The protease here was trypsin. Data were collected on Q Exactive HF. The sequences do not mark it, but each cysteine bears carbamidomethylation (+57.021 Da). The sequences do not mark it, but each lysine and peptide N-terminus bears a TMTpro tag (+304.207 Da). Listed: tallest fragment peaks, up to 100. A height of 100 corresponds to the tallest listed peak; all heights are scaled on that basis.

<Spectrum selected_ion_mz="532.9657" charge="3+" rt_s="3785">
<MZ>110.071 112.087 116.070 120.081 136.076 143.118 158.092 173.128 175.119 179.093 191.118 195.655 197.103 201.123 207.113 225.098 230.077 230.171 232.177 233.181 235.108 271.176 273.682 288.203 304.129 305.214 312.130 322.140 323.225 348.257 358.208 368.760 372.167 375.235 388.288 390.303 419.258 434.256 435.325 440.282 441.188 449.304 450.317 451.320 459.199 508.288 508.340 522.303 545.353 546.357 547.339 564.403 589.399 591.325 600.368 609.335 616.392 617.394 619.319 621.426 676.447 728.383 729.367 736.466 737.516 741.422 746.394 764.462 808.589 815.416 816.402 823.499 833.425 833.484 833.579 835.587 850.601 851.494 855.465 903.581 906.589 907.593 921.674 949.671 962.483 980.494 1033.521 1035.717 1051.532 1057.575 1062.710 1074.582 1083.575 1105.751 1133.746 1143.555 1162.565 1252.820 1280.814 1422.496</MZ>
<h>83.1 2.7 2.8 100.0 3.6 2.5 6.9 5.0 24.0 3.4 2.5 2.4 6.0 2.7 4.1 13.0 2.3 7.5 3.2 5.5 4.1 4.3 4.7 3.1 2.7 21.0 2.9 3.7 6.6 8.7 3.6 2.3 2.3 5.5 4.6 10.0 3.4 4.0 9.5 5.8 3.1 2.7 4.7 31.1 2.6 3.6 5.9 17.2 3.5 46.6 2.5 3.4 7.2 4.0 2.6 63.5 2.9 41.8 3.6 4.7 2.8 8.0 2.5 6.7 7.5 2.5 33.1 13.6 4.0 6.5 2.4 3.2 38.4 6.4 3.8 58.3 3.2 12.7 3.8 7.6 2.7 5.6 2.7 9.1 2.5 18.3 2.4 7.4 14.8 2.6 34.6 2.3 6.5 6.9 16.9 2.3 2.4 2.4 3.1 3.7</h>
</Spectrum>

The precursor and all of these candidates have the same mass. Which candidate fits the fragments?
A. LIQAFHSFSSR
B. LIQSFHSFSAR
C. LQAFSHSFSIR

C.

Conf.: confident
Peaks accounted for: 120.081: imm F, 110.071: imm H, 609.335: y5+, 546.357: b2+, 617.394: b3+, 833.425: y7+, 746.394: y6+, 175.119: y1+, 305.214: whole tag, 980.494: y8+, 522.303: y4+, 1051.532: y9+, 764.462: b4+, 225.098: internal SH, 851.494: b5+, 390.303: a1+, 728.383: y6-H2O+, 589.399: a3+, 158.092: y1-NH3+, 736.466: a4+, 815.416: y7-H2O+, 833.484: b5-H2O+, 197.103: internal SH-CO, 375.235: y3+, 173.128: internal SI-CO, 271.176: y2-NH3+, 207.113: internal FS-CO, 235.108: internal FS, 591.325: y5-H2O+, 322.140: internal SFS, 358.208: y3-NH3+, 823.499: a5+, 288.203: y2+, 312.130: internal SHS, 304.129: internal SFS-H2O, 201.123: internal SI, 112.087: imm R-NH3, 1057.575: b7-H2O+, 600.368: b3-NH3+, 459.199: internal FSHS, 729.367: y6-NH3+, 962.483: y8-H2O+, 816.402: y7-NH3+, 1033.521: y9-H2O+, 1162.565: y10-NH3+, 372.167: internal FSH